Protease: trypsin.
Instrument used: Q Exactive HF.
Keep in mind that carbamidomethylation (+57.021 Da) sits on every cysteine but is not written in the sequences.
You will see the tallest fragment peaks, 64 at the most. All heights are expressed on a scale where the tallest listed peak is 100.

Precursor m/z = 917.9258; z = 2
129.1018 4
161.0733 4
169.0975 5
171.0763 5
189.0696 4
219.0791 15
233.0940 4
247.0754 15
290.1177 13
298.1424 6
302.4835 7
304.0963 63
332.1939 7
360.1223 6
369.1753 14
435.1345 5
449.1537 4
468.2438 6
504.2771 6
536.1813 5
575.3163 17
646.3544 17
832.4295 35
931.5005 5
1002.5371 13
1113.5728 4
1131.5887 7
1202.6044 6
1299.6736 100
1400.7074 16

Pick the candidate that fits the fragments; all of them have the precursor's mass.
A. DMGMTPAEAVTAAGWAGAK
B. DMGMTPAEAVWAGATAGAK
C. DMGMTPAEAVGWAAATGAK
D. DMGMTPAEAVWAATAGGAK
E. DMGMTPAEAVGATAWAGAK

Candidate D. Counting the matched b and y ions gives 11 for A, 13 for B, 11 for C, 15 for D and 11 for E.

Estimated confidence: 99%
Identified fragments:
129.1018 → y1-H2O
161.0733 → int. MG-CO
169.0975 → int. PA
189.0696 → int. MG
219.0791 → a2
233.0940 → int. MT
247.0754 → b2
290.1177 → int. GMT
298.1424 → int. PAE
304.0963 → b3
332.1939 → y4
369.1753 → int. PAEA
435.1345 → b4
468.2438 → int. PAEAV
504.2771 → y6
536.1813 → b5
575.3163 → y7
646.3544 → y8
832.4295 → y9
931.5005 → y10
1002.5371 → y11
1113.5728 → y12-H2O
1131.5887 → y12
1202.6044 → y13
1299.6736 → y14
1400.7074 → y15